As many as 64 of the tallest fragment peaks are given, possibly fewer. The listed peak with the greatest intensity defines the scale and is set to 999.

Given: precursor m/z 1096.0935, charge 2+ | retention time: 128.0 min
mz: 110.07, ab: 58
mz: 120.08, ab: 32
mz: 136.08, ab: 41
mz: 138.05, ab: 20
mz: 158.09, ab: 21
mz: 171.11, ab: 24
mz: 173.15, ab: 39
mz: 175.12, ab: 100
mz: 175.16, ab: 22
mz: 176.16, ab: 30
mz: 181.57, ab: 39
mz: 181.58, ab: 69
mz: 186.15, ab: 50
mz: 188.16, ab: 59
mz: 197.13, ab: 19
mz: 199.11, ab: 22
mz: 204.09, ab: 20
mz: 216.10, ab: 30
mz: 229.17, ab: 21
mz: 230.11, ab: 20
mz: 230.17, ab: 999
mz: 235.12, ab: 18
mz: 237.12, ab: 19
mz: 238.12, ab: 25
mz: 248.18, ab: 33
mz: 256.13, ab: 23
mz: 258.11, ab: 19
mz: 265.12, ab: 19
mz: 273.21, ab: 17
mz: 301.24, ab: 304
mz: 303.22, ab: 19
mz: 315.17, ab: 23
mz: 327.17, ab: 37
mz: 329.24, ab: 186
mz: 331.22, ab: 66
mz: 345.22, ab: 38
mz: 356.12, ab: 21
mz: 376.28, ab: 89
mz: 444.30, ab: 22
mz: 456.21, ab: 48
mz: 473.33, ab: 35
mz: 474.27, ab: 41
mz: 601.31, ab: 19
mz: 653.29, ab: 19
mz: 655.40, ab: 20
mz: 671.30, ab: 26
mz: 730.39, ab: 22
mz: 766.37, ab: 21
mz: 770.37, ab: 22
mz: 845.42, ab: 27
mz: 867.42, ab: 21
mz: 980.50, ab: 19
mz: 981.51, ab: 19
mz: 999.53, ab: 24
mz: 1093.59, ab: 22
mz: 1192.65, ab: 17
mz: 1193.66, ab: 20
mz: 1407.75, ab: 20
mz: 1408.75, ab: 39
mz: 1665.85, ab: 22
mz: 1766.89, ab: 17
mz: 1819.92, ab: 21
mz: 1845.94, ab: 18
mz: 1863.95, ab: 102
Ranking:
  [TMT6plex]-VPTGAESQVLLTYEEVAR | almost certain
Modified residues: a TMT 6/10/11-plex tag on the N-terminus | Elemental formula: C94[13C]4H160N23[15N]O32 | Theoretical neutral mass: 2190.1735 Da | Mass error: -0.5 ppm | Matched intensity: 63% | Cleavages seen: 11 of 17 | Species: Mus musculus | Observed mass: 2190.172 Da
Interpreted peaks:
175.12	y1
345.22	y3
474.27	y4
766.37	y6
867.42	y7
980.50	y8
1093.59	y9
1192.65	y10
1407.75	y12
329.24	b1
655.40	b5
999.53	b8
158.09	y1-17
1845.94	y17-17
301.24	a1
230.11	int TGA
238.12	int PTG-18
256.13	int PTG
258.11	int GAE
315.17	int SQV
327.17	int PTGA
456.21	int PTGAE
136.08	immonium Y
230.17	whole tag
981.51	y8 isotope
1193.66	y10 isotope

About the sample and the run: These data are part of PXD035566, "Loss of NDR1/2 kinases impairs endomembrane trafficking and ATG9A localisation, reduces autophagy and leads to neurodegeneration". In terms of species, the sample is from Mus musculus. The study asks how loss of the kinases NDR1 and NDR2 in neurons affects brain proteostasis, endocytosis and autophagy. Hippocampi from five neuron-specific Ndr1/2 double knockout mice and five control littermates at postnatal day 20 were TMT 10-plex labelled and analysed for total proteome and phosphoproteome. Only two runs are deposited: one high-pH fraction of the total proteome acquired with two fragmentation methods. Sample details: strain: C57BL/6J background; material: hippocampus; time: postnatal day 20; extract: total proteome (phospho-enrichment flow-through), high-pH reversed-phase fraction; tmt mix: 5 control and 5 Ndr1/2 double knockout hippocampi; fraction: high-pH fraction 4. The peptides come from proteins digested with trypsin. Precursors were fragmented using HCD; instrument: Orbitrap Eclipse.